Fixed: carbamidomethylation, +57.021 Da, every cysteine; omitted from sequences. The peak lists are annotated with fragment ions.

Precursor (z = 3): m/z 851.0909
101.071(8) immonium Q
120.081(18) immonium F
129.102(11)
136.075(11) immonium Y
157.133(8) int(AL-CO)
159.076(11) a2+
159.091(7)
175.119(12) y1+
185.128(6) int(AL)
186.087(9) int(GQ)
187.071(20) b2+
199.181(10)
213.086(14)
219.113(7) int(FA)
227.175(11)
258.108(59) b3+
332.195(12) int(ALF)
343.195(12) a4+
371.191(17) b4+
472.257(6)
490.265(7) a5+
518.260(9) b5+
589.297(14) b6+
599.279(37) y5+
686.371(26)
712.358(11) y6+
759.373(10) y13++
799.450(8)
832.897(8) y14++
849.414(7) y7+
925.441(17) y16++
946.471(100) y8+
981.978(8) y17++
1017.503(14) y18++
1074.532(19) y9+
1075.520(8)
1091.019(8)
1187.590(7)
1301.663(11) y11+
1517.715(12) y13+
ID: N[Deamidated]AALFALGQFSENLQPHISSYSR, confident, 99%
Theoretical neutral mass: 2550.2503 Da; Explained intensity: 81%; From protein: Importin-4 (IPO4, Q8TEX9); Residues: 412-434; Neutral mass: 2550.251 Da; Order not fixed by the main ion series: N1-A2, G8-Q9, S11-E12, N13-L14, S19-S22

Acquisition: This sample is of Homo sapiens origin. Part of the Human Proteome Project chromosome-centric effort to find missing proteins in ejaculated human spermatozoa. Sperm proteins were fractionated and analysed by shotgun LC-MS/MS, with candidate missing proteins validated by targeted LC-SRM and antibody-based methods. Experimental condition: material: ejaculated spermatozoa. Cleaved with trypsin. Ions fragmented via HCD.